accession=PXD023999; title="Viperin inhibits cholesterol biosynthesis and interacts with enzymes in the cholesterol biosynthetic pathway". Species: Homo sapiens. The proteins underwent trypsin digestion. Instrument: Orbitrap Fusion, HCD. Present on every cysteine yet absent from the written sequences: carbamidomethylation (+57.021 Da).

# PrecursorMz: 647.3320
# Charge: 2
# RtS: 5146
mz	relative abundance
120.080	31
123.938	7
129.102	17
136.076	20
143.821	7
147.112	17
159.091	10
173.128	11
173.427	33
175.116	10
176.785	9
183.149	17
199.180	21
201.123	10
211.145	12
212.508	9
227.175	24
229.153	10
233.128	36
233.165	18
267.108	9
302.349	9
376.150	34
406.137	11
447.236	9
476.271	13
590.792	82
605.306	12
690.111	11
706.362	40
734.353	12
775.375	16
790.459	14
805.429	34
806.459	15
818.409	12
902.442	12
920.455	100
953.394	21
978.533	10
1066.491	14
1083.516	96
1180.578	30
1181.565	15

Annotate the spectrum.
147.11 y1+, 476.27 y4+, 605.31 y5+, 706.36 y6+, 805.43 y7+, 920.46 y8+, 1083.52 y9+, 1180.58 y10+, 590.79 y10++, 211.15 b2+, 129.10 y1-H2O+, 902.44 y8-H2O+, 1066.49 y9-NH3+, 183.15 a2+, 173.13 int VT-CO, 201.12 int VT, 376.15 int PYD, 136.08 immonium Y

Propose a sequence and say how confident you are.
1. LPYDVTEESIK (99%)

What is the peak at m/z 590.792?
m/z 590.792, ion y10++, the last 10 residues (PYDVTEESIK), charge 2+.

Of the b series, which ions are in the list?
b2.

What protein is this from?
Eukaryotic translation initiation factor 4B (EIF4B, P23588), residues 103 to 113.

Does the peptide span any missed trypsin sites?
Zero.